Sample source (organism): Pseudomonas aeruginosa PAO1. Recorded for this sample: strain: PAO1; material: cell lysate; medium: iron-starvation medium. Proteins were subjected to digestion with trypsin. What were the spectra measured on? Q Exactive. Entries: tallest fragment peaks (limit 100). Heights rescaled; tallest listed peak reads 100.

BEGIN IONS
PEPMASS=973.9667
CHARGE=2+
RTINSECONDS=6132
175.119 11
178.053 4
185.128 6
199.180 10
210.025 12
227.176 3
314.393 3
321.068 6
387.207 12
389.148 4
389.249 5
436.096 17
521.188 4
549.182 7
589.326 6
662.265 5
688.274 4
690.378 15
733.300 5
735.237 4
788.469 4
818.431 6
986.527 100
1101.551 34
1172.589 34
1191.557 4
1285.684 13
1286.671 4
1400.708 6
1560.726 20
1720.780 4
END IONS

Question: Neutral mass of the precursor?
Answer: 1945.919 Da. Working: subtract the proton mass 1.00728 from the m/z, then multiply by 2.

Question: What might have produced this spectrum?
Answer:
1. LLC(cam)C(cam)DLADPAQTAETLR 0.99

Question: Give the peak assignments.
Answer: [(986.53, "y9"), (1172.59, "y11"), (1101.55, "y10"), (1560.73, "y14"), (436.10, "int. C(cam)C(cam)D"), (690.38, "y6"), (1285.68, "y12"), (387.21, "b3"), (175.12, "y1"), (199.18, "a2"), (549.18, "int. LC(cam)C(cam)D"), (1400.71, "y13"), (818.43, "y7"), (589.33, "y5"), (185.13, "int. LA"), (321.07, "int. C(cam)C(cam)"), (662.27, "b5"), (389.25, "y3"), (389.15, "int. C(cam)DL"), (1720.78, "y15"), (227.18, "b2")]

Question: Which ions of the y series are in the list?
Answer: y1, y3, y5, y6, y7, y9, y10, y11, y12, y13, y14 and y15.

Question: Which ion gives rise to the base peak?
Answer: Peak m/z 986.527 -> y9: the last 9 residues (PAQTAETLR), charge 1+.